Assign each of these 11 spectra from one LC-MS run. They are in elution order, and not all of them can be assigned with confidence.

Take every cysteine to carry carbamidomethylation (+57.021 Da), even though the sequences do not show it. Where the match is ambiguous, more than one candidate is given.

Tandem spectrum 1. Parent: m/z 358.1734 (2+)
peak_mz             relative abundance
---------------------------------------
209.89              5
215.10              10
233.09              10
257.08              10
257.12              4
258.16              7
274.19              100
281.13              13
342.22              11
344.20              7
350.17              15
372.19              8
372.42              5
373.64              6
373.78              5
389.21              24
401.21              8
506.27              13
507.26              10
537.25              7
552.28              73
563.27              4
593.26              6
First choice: none found

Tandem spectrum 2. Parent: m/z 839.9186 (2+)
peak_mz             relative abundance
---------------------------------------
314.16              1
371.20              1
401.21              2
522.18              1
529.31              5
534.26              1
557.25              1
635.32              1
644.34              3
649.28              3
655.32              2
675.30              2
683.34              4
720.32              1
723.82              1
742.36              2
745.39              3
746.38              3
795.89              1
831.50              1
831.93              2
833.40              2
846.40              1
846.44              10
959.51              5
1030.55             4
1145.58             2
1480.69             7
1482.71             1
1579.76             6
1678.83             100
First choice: not identified

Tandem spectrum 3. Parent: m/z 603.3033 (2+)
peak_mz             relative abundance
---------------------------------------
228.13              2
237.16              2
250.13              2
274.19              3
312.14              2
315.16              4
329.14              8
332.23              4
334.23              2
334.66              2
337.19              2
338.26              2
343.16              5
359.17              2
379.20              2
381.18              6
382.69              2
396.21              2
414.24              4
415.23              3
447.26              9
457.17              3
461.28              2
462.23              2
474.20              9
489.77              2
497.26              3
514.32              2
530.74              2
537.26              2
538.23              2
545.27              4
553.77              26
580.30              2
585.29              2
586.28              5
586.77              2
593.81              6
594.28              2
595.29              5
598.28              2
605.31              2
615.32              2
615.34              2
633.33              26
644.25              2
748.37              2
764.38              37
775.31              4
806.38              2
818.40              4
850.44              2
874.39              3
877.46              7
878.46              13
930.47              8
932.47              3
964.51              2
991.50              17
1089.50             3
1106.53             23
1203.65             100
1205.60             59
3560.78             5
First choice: none found

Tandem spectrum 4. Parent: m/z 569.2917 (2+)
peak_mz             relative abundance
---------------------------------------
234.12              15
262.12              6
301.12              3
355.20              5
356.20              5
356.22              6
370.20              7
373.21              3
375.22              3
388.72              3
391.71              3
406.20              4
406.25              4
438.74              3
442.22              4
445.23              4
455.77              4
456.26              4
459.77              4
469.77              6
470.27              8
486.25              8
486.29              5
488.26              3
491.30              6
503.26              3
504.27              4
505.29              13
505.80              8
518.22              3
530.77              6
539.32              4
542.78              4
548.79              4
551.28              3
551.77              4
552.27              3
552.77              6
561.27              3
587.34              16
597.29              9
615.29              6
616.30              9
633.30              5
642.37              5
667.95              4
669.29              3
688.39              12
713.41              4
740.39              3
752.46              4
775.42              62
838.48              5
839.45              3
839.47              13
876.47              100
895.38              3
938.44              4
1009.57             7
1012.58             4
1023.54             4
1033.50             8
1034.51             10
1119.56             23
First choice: no reliable match

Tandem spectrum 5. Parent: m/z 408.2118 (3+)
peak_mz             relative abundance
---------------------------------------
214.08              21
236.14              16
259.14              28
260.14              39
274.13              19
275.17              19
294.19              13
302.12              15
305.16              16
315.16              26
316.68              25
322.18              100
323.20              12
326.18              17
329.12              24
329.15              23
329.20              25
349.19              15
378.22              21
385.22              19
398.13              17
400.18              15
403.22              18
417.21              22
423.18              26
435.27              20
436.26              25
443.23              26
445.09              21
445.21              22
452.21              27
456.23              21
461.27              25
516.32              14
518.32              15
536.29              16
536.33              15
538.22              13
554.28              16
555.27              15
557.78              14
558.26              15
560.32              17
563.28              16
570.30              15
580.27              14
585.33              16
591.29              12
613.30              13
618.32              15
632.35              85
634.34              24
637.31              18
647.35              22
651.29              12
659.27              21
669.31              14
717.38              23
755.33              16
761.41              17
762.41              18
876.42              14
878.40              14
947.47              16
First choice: none found

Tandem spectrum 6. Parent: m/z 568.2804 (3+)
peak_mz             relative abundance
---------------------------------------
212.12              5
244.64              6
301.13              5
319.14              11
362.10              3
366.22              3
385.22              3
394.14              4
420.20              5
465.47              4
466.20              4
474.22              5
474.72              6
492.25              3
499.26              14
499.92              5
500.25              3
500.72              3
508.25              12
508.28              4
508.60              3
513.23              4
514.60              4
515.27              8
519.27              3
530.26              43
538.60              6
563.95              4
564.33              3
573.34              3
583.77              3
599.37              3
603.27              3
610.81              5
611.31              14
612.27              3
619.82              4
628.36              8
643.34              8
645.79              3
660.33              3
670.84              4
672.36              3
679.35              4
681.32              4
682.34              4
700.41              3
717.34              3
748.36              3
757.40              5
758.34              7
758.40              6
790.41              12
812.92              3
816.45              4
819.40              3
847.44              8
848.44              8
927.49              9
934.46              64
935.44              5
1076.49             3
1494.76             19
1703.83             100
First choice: unassigned
Part of the spectrum fits: TVSGFLPEER, charge 2, m/z 567.79; its peaks: 492.25 b5 | 530.26 y4 | 643.34 y5 | 790.41 y6 | 934.46 y8

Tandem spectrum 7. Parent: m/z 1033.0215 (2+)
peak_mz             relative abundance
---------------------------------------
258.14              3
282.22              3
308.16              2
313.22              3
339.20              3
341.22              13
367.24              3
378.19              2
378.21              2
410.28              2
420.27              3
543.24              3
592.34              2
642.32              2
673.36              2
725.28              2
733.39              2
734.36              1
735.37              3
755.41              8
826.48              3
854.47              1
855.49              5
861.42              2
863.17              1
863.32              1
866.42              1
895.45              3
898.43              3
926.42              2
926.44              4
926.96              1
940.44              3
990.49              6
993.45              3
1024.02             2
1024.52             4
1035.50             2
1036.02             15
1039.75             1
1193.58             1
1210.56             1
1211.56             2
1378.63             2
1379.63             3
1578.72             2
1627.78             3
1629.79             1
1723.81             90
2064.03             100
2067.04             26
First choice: no peptide assigned
Part of the spectrum fits: LVGAPPGYVGYEEGGQLTEK, charge 2, m/z 1032.51; its peaks: 341.22 b4 | 592.34 b7 | 755.41 b8 | 854.47 b9 | 1210.56 y11 | 1723.81 y16

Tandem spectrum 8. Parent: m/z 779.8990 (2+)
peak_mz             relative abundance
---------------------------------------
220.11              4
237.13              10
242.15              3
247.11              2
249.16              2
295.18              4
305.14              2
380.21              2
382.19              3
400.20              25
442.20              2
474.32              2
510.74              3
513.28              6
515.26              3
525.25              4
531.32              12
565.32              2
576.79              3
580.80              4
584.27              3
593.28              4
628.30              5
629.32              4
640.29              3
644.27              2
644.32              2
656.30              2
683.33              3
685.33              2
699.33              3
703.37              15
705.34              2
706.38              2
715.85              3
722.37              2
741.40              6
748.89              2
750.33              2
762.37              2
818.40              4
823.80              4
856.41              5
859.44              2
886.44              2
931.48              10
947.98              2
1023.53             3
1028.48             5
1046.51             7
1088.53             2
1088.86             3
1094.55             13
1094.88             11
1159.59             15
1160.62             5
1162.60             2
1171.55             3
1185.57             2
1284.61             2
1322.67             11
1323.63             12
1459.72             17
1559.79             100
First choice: no confident match

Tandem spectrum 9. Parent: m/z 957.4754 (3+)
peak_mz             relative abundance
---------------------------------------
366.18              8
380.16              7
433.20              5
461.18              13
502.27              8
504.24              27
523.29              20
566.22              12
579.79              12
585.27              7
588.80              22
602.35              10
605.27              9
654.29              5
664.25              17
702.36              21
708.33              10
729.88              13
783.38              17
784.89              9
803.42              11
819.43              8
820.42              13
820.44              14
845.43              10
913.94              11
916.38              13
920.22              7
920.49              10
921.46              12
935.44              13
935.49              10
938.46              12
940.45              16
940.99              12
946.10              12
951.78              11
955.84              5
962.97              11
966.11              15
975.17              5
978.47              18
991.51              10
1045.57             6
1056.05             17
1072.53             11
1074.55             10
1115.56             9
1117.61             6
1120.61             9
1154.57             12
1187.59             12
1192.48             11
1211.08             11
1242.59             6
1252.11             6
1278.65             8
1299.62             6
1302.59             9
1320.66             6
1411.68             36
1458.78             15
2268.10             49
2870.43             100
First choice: NVTVNKYTAYAALSNACLYEGTYRK [moderate, 70%]
Identified fragments: 2870.43 precursor | 940.45 y16²⁺ | 921.46 b17²⁺ | 1154.57 b10 | 920.49 b8 | 991.51 b9 | 819.43 b7 | 1278.65 y22²⁺ | 1242.59 y10-H2O | 1320.66 y23-NH3²⁺

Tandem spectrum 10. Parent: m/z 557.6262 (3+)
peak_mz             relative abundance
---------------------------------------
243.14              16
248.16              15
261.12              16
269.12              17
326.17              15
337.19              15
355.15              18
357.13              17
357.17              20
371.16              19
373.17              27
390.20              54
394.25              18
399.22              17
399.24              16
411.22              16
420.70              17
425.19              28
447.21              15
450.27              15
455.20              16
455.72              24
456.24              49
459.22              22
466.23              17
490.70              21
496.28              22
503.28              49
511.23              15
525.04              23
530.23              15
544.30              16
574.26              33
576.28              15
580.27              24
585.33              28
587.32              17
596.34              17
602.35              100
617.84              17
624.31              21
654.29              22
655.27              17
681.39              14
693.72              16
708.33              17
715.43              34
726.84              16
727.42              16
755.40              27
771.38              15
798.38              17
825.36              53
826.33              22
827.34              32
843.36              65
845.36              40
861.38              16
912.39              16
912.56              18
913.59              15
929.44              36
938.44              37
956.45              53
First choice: no peptide assigned

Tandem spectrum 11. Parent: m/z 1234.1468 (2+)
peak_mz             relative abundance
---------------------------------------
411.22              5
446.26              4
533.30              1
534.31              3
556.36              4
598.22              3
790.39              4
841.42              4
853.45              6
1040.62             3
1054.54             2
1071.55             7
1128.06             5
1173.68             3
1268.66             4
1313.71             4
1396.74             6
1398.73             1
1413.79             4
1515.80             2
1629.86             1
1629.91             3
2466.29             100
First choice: no confident match

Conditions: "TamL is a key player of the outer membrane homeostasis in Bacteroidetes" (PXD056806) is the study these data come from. Sample species: Flavobacterium johnsoniae. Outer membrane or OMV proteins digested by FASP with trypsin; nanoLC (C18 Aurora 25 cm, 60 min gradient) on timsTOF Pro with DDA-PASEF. Conditions of this sample: medium: CYE medium. The proteins underwent trypsin digestion. Acquisition instrument: timsTOF Pro.